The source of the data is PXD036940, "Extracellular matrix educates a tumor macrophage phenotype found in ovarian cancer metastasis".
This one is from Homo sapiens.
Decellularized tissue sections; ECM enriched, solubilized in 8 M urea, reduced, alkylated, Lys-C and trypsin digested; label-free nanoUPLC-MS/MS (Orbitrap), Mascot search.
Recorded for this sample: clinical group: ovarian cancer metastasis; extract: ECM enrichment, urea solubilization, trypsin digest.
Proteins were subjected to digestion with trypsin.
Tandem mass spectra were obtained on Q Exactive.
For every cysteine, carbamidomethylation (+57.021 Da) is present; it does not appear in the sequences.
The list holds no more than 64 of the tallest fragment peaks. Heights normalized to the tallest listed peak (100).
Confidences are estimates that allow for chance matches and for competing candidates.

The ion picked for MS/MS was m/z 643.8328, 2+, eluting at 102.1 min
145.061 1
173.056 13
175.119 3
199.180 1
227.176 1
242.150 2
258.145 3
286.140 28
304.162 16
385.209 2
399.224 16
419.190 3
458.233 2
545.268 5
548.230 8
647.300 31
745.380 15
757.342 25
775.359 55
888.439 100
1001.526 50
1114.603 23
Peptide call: [Carbamyl]-EILLQVEDER (confidence 90%)
PTMs: carbamylation on the N-terminus
Chemical formula: C54H91N15O21
Monoisotopic mass: 1285.6514 Da
Precursor error: -0.3 ppm
Matched intensity: 94%
Backbone bonds with an ion: 9 of 9
Taxon: Homo sapiens
What each peak is:
* 145.06 = a1
* 173.06 = b1
* 175.12 = y1
* 199.18 = int. IL-28
* 227.18 = int. IL
* 242.15 = int. LQ
* 258.15 = a2
* 286.14 = b2
* 304.16 = y2
* 399.22 = b3
* 419.19 = y3
* 548.23 = y4
* 647.30 = y5
* 757.34 = y6-18
* 775.36 = y6
* 888.44 = y7
* 1001.53 = y8
* 1114.60 = y9